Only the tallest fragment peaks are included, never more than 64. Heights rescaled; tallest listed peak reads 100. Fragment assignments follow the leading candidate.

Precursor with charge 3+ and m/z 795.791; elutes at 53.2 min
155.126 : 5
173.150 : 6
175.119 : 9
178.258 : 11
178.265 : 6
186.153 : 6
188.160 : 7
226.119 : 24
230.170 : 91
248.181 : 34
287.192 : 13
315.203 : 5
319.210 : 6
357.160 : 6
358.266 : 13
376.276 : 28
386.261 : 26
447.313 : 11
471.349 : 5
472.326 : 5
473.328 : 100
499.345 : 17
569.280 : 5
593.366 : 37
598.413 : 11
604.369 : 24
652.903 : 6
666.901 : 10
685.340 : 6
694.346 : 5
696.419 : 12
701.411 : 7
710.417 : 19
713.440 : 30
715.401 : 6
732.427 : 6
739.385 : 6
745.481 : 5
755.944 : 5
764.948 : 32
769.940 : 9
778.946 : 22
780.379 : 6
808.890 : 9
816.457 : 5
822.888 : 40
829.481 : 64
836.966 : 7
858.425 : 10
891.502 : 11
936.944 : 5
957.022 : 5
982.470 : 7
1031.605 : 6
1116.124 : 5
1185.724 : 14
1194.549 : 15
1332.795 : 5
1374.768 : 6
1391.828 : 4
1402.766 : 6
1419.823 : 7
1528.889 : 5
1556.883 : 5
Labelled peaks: 376.276 (y1) | 473.328 (y2) | 604.369 (y3) | 732.427 (y4) | 829.481 (y5) | 836.966 (y10 2+) | 287.192 (b1) | 386.261 (b2) | 499.345 (b3) | 598.413 (b4) | 713.440 (b5) | 1185.724 (b7) | 593.366 (b7 2+) | 1332.795 (b8) | 666.901 (b8 2+) | 1419.823 (b9) | 710.417 (b9 2+) | 1556.883 (b10) | 778.946 (b10 2+) | 891.502 (b12 2+) | 957.022 (b13 2+) | 715.401 (y4-NH3) | 701.411 (b9-H2O 2+) | 769.940 (b10-H2O 2+) | 358.266 (a2) | 471.349 (a3) | 1391.828 (a9) | 1528.889 (a10) | 226.119 (internal PQ) | 357.160 (internal PQM) | 230.170 (cleaved tag)
Possible peptides:
- [TMT6plex]-GVIVDK[TMT6plex]DFSHPQMPK[TMT6plex] (0.99)
Explained intensity: 67% | Backbone bonds with an ion: 13 of 14 | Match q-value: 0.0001 | Protein's organism: Cricetulus griseus

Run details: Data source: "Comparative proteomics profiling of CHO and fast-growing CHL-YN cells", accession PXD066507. The origin of the sample is Cricetulus griseus. Recorded for this sample: tmt channels: CHO-K1-IgG cells, CHL-YN-IgG cells, lung tissue (triplicates); fraction: 24. Enzymatic digestion was performed using trypsin. Mass spectrometer: Orbitrap Fusion Lumos. Fragmentation method: HCD.